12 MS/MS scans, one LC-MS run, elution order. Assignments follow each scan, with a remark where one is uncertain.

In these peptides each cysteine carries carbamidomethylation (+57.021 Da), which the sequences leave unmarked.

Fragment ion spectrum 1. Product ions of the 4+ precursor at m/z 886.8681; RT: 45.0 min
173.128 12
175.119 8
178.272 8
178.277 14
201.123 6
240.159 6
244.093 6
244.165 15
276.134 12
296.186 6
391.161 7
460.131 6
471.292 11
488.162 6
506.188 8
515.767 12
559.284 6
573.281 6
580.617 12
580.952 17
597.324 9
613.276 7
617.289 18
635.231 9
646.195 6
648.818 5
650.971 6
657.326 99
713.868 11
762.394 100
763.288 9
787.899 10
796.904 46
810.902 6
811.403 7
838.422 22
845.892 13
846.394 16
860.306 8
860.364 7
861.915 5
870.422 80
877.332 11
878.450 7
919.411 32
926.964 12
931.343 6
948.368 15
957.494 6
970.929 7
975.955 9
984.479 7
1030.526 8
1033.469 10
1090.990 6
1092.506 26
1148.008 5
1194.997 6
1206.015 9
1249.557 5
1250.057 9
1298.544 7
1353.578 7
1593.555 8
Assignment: FQDDEQNAGEDDNDIM(ox)S(ph)PLPADEEAELQRR with an M+1 precursor, confident
Modifications: oxidation on M16 and phosphorylation on S17 | Matched intensity: 69% | Cleavages seen: 18 of 29
Peak identities: y1 at 175.119; y8 at 1030.526; y8(2+) at 515.767; y9(2+) at 573.281; y11(2+) at 657.326; y12(2+) at 713.868; y13(2+) at 762.394; y14(2+) at 845.892; y15(2+) at 919.411; y15(3+) at 613.276; y16(2+) at 975.955; y16(3+) at 650.971; y17(2+) at 1033.469; y19(2+) at 1148.008; y22(2+) at 1298.544; b2 at 276.134; b3 at 391.161; b4 at 506.188; b5 at 635.231; b6 at 763.288; b7 at 877.332; b8 at 948.368; b14 at 1593.555; y11-NH3(2+) at 648.818; y14-H3PO4(2+) at 796.904; y15-H3PO4(2+) at 870.422; y16-H3PO4(2+) at 926.964; y17-H3PO4(2+) at 984.479; y22-H3PO4(2+) at 1249.557; b7-NH3 at 860.306; b8-NH3 at 931.343; internal-QD at 244.093; internal-DDND at 460.131; internal-QDDE at 488.162; y14(2+) isotope at 846.394; y22-H3PO4(2+) isotope at 1250.057

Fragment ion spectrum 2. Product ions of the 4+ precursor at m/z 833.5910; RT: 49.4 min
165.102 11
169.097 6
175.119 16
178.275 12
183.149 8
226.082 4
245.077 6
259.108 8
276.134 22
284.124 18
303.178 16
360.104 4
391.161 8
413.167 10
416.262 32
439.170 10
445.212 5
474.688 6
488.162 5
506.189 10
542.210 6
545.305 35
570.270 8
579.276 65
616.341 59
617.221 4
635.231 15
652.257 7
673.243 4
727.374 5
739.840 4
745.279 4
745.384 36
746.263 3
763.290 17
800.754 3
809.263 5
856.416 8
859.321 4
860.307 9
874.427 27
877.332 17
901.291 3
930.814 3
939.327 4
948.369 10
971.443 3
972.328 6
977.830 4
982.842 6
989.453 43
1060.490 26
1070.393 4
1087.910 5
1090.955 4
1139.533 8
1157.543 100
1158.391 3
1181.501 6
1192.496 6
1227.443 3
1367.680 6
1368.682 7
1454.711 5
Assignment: FQDDEQNAGEDDNDIM(ox)SPLPADEEAELQR plus an aluminium ion in place of three protons (+23.958 Da), site not determined, probable
Peak identities: y1 at 175.119; y2 at 303.178; y3 at 416.262; y4 at 545.305; y5 at 616.341; y6 at 745.384; y7 at 874.427; y8 at 989.453; y9 at 1060.490; y10 at 1157.543; y10(2+) at 579.276; y12 at 1367.680; y13 at 1454.711; y21(2+) at 1192.496; b2 at 276.134; b3 at 391.161; b4 at 506.189; b5 at 635.231; b6 at 763.290; b7 at 877.332; b8 at 948.369; y6-H2O at 727.374; y7-H2O at 856.416; y8-H2O at 971.443; y10-H2O at 1139.533; y10-H2O(2+) at 570.270; y19-NH3(2+) at 1090.955; b2-NH3 at 259.108; b5-H2O at 617.221; b6-H2O at 745.279; b6-NH3 at 746.263; b7-H2O at 859.321; b7-NH3 at 860.307; internal-PA at 169.097; internal-DE at 245.077; internal-PAD at 284.124; internal-DDE at 360.104; internal-PADE at 413.167; internal-IM(ox)SP at 445.212; internal-QDDE at 488.162; internal-PADEE at 542.210; y12 isotope at 1368.682

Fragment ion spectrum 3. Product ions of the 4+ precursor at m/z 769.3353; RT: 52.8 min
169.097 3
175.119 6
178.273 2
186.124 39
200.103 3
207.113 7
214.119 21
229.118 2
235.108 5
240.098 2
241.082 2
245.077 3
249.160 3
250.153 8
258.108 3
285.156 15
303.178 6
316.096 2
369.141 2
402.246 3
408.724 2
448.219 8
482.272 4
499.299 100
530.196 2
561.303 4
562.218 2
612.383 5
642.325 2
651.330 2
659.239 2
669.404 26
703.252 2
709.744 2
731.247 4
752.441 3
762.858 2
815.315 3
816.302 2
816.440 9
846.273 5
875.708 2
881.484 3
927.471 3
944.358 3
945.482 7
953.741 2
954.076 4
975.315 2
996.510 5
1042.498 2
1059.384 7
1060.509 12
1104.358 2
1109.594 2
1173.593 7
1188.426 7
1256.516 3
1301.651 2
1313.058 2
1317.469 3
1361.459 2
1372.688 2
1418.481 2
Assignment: NVAYIDDEDEEQEGAAQLDEM(ox)GLPVQR + an aluminium ion in place of three protons (+23.958 Da) (site open), probable
Peak identities: y1 at 175.119; y2 at 303.178; y3 at 402.246; y4 at 499.299; y4(2+) at 250.153; y5 at 612.383; y6 at 669.404; y7 at 816.440; y7(2+) at 408.724; y8 at 945.482; y9 at 1060.509; y10 at 1173.593; y11 at 1301.651; y11(2+) at 651.330; y12 at 1372.688; b2 at 214.119; b3 at 285.156; b4 at 448.219; b5 at 561.303; b7 at 815.315; b8 at 944.358; b9 at 1059.384; b10 at 1188.426; b11 at 1317.469; y4-NH3 at 482.272; y7-CH4SO at 752.441; y8-CH4SO at 881.484; y8-H2O at 927.471; y9-CH4SO at 996.510; y9-H2O at 1042.498; y10-CH4SO at 1109.594; y11-H2O(2+) at 642.325; a2 at 186.124; internal-AQ at 200.103; internal-AY-CO at 207.113; internal-ID at 229.118; internal-AY at 235.108; internal-EQ-H2O at 240.098; internal-ED at 245.077; internal-EQ at 258.108

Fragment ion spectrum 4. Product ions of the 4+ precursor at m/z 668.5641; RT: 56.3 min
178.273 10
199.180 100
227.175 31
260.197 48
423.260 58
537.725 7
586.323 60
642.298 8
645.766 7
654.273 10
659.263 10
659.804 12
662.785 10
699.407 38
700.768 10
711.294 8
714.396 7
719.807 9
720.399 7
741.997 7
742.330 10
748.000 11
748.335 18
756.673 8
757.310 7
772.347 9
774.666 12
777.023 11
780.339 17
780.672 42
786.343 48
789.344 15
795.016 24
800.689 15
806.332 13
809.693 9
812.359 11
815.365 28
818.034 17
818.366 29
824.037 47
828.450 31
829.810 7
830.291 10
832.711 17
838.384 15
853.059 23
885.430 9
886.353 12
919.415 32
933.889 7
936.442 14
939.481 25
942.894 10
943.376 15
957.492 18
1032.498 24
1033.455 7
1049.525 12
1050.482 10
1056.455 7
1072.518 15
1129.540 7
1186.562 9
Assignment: ILDEREEFINNTTDEELYYIK with an aluminium ion in place of three protons (+23.958 Da) (unlocalised), probable
Peak identities: y2 at 260.197; y3 at 423.260; y4 at 586.323; y5 at 699.407; y6 at 828.450; y7 at 957.492; y8 at 1072.518; b2 at 227.175; b6 at 780.339; b8 at 1056.455; b10(2+) at 642.298; y7-H2O at 939.481; a2 at 199.180

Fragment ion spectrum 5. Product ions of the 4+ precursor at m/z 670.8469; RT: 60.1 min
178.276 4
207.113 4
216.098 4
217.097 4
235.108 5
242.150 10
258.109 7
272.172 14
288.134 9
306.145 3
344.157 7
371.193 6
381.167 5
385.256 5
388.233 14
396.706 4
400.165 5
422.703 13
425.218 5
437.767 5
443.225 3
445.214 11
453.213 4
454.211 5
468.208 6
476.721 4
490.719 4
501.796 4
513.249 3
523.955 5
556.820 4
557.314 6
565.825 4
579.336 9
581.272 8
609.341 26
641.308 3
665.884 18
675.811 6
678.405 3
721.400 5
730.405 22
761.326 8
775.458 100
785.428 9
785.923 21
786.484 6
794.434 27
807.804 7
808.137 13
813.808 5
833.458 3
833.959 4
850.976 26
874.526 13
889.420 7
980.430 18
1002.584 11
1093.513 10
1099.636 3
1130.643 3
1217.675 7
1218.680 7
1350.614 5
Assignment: FSAFQE(-h2o)CKIQELSQQVPVGHIPR, probable
Modifications: dehydration on E6 | Matched intensity: 80% | Cleavages seen: 17 of 22 | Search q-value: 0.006
Peak identities: y2 at 272.172; y3 at 385.256; y5 at 579.336; y6 at 678.405; y7 at 775.458; y7(2+) at 388.233; y8 at 874.526; y8(2+) at 437.767; y9 at 1002.584; y9(2+) at 501.796; y10 at 1130.643; y10(2+) at 565.825; y11 at 1217.675; y11(2+) at 609.341; y12(2+) at 665.884; y13(2+) at 730.405; y14(2+) at 794.434; y15(2+) at 850.976; b2 at 235.108; b3 at 306.145; b4 at 453.213; b5 at 581.272; b8 at 980.430; b8(2+) at 490.719; b9 at 1093.513; b11 at 1350.614; b11(2+) at 675.811; y10-NH3(2+) at 557.314; y13-H2O(2+) at 721.400; y14-H2O(2+) at 785.428; y14-NH3(2+) at 785.923; b2-H2O at 217.097; b3-H2O at 288.134; a2 at 207.113; a4 at 425.218; internal-SQ at 216.098; internal-IQ at 242.150; internal-QE at 258.109; internal-SQQ at 344.157; internal-IQE at 371.193; internal-E(-h2o)CK at 400.165; internal-SQQV at 443.225; internal-E(-h2o)CKI at 513.249; y11 isotope at 1218.680

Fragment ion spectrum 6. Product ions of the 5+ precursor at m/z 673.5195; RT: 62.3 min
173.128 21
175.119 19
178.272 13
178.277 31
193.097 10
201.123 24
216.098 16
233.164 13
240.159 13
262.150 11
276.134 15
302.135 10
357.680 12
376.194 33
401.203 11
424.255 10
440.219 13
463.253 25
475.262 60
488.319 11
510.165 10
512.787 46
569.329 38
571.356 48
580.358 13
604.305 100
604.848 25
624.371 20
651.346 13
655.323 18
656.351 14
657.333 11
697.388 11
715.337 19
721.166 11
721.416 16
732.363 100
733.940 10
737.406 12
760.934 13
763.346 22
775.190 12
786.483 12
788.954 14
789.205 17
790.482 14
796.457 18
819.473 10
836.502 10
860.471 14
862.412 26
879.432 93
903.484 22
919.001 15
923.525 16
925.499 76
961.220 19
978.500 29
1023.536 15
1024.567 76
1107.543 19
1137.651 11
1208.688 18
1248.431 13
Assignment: VSDVKPAVEVIAYTCDQCGYEVFQEVNSR with an M+1 precursor, confident
Modifications: only the fixed ones | Matched intensity: 61% | Cleavages seen: 17 of 28 | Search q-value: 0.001
Peak identities: y1 at 175.119; y2 at 262.150; y3 at 376.194; y4 at 475.262; y5 at 604.305; y6 at 732.363; y7 at 879.432; y7(2+) at 440.219; y8 at 978.500; y9 at 1107.543; b3 at 302.135; b4 at 401.203; b7 at 697.388; b8 at 796.457; b9 at 925.499; b9(2+) at 463.253; b10 at 1024.567; b10(2+) at 512.787; b11 at 1137.651; b11(2+) at 569.329; b12 at 1208.688; b12(2+) at 604.848; y6-NH3 at 715.337; y6-H2O(2+) at 357.680; y7-NH3 at 862.412; internal-FQ at 276.134; internal-CGYE at 510.165

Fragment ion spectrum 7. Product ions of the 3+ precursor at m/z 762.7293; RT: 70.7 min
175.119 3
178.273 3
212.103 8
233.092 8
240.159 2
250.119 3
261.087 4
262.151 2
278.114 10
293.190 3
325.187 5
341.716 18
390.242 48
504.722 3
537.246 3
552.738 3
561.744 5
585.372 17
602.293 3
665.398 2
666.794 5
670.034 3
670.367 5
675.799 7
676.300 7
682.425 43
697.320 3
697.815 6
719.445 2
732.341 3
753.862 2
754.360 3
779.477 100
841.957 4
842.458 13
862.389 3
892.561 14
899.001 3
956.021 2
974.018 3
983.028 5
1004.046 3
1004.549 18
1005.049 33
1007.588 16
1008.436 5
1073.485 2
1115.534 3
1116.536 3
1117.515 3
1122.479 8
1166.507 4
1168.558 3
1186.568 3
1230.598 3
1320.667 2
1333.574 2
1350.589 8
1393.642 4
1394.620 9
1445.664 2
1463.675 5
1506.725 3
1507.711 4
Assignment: YNPNLPVTENIDLPPPLLSR and an aluminium ion in place of three protons (+23.958 Da), position not fixed by the fragments, probable
Peak identities: y1 at 175.119; y2 at 262.151; y5 at 585.372; y5(2+) at 293.190; y6 at 682.425; y6(2+) at 341.716; y7 at 779.477; y7(2+) at 390.242; y8 at 892.561; y9 at 1007.588; b2 at 278.114; b5 at 602.293; b10 at 1166.507; b12 at 1394.620; b13 at 1507.711; y6-NH3 at 665.398; b2-NH3 at 261.087; a2 at 250.119; internal-NP at 212.103; internal-PNL at 325.187

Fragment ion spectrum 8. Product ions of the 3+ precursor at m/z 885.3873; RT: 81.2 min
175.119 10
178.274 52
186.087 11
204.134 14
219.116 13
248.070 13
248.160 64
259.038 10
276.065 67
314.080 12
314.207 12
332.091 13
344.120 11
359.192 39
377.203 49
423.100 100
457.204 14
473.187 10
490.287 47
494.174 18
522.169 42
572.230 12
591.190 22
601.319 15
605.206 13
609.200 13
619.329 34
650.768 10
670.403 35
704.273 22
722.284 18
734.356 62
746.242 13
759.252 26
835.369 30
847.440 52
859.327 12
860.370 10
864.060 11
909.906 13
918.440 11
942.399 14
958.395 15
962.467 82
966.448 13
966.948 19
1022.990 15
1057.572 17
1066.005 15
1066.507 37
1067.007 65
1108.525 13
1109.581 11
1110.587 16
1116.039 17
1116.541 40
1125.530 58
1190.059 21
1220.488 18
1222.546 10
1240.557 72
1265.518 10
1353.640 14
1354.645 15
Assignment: DCM(ox)VSLIVDNNLDYDLDEIETK with an aluminium ion in place of three protons (+23.958 Da) (unlocalised), probable
Peak identities: y2 at 248.160; y3 at 377.203; y4 at 490.287; y5 at 619.329; y6 at 734.356; y7 at 847.440; y8 at 962.467; y9 at 1125.530; y10 at 1240.557; y11 at 1353.640; b2 at 276.065; b3 at 423.100; b4 at 522.169; b5 at 609.200; b6 at 722.284; b7 at 835.369; y3-H2O at 359.192; y5-H2O at 601.319; y10-H2O at 1222.546; b5-H2O at 591.190; b6-H2O at 704.273; a2 at 248.070; a4 at 494.174; internal-SLI at 314.207; internal-NNLD at 457.204; internal-DLDE at 473.187; y11 isotope at 1354.645

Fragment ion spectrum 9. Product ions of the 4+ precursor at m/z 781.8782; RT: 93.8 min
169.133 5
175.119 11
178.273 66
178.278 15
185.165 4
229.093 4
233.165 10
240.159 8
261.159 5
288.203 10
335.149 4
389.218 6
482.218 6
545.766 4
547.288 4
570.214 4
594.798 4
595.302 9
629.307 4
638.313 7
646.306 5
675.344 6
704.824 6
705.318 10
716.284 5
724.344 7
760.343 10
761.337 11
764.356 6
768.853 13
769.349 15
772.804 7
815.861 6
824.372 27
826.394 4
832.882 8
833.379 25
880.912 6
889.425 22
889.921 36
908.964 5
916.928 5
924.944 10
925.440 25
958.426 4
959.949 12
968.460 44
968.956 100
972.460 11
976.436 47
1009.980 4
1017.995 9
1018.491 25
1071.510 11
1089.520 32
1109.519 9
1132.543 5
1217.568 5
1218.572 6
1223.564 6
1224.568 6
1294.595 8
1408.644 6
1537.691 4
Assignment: FLQGTQADDLVSAIQQNANHFTELFCR with an M+1 precursor, possible; else FLQGTQADDLVSAIQQ(deam)NANHFTELFCR, unlikely; else FLQGTQADDLVSAIQ(deam)QNANHFTELFCR, unlikely
Peak identities (top candidate): y1 at 175.119; y2 at 335.149; y3 at 482.218; y4 at 595.302; y5 at 724.344; y7 at 972.460; y8 at 1109.519; y9 at 1223.564; y10 at 1294.595; y11 at 1408.644; y11(2+) at 704.824; y12(2+) at 768.853; y13(2+) at 832.882; y14(2+) at 889.425; y15(2+) at 924.944; y16(2+) at 968.460; y17(2+) at 1017.995; b2 at 261.159; b3 at 389.218; b5 at 547.288; b6 at 675.344; b9 at 976.436; b10 at 1089.520; y12-NH3(2+) at 760.343; y13-NH3(2+) at 824.372; y14-NH3(2+) at 880.912; y16-NH3(2+) at 959.949; b9-H2O at 958.426; b10-H2O at 1071.510; a2 at 233.165; y12(2+) isotope at 769.349; y13(2+) isotope at 833.379; y14(2+) isotope at 889.921; y15(2+) isotope at 925.440; y16(2+) isotope at 968.956; y17(2+) isotope at 1018.491; y9 isotope at 1224.568

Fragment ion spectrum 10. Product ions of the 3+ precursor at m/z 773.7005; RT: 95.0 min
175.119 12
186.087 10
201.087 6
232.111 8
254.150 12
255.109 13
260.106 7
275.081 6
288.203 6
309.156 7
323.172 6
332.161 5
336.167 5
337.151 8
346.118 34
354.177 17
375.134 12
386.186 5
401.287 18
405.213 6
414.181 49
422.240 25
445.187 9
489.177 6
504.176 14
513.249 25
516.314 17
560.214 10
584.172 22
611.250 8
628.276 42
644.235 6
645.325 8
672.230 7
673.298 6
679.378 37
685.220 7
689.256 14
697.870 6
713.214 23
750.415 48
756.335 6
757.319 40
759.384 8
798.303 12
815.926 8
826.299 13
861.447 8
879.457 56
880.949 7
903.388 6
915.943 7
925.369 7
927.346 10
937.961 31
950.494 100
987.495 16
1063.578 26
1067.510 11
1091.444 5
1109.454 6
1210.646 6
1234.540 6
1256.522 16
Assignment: no confident match

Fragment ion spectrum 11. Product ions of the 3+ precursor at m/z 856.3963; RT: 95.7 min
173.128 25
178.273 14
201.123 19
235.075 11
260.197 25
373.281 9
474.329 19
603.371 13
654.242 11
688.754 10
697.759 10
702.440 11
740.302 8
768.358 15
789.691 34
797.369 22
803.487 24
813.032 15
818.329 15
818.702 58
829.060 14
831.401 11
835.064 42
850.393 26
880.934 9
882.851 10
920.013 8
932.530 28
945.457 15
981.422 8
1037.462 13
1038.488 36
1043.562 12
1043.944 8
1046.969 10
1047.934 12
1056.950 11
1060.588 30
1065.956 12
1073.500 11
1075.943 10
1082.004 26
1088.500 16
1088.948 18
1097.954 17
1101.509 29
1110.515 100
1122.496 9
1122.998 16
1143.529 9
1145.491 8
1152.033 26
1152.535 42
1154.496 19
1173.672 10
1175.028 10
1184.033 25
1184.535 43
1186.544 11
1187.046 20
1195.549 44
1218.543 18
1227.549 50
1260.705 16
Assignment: ISM(ox)GSGEEVSFESLQETVETLLK + a calcium ion in place of two protons (+37.947 Da) (site open), probable
Peak identities: y2 at 260.197; y3 at 373.281; y4 at 474.329; y5 at 603.371; y6 at 702.440; y7 at 803.487; y8 at 932.530; y9 at 1060.588; y10 at 1173.672; y11 at 1260.705; y14(2+) at 831.401; y15(2+) at 880.934; y16(2+) at 945.457; y18(2+) at 1038.488; y19(2+) at 1082.004; y20(2+) at 1110.515; y21(2+) at 1184.033; y21(3+) at 789.691; y22(2+) at 1227.549; y22(3+) at 818.702; b2 at 201.123; y9-NH3 at 1043.562; y19-NH3(2+) at 1073.500; y20-H2O(2+) at 1101.509; y21-CH4SO(2+) at 1152.033; y21-H2O(2+) at 1175.028; y22-CH4SO(2+) at 1195.549; y22-H2O(2+) at 1218.543; a2 at 173.128; p-CH4SO(3+) at 835.064; p-H2O(3+) at 850.393; internal-SM(ox) at 235.075; y21-CH4SO(2+) isotope at 1152.535; y21(2+) isotope at 1184.535

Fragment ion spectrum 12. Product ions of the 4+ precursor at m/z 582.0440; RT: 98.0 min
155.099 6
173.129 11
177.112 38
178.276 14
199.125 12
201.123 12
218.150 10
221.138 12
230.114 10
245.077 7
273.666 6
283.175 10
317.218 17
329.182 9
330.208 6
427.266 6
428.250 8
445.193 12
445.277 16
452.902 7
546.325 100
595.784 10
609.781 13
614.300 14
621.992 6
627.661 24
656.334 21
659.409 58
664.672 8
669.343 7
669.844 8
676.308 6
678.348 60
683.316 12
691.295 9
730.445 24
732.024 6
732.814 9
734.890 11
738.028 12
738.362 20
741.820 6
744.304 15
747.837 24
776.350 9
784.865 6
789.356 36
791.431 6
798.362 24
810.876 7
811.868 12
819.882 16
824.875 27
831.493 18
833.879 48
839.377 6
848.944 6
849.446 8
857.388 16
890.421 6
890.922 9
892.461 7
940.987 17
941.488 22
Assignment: no reliable match

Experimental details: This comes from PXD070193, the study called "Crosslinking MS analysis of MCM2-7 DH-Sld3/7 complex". Species sampled: Saccharomyces cerevisiae. Crosslinking mass spectrometry was used to check the 3D organisation of the phosphorylated MCM2-7 double hexamer bound to Sld3-Sld7, especially the flexible Sld3/7 regions, in support of cryo-EM models. A single BS3-crosslinked preparation was digested and fractionated by size exclusion chromatography, and each fraction was analysed by LC-MS/MS, with some fractions injected twice. The sample: run type: fraction series; material: purified MCM2-7 double hexamer-Sld3/Sld7 protein complex; treatment: BS3 crosslinking; dose: 5 mM BS3; extract: tryptic peptides, size exclusion enriched crosslinked peptides; fraction: SEC fraction 7. Peptides were generated by digestion with trypsin. Note that the instrument was Orbitrap Fusion Lumos.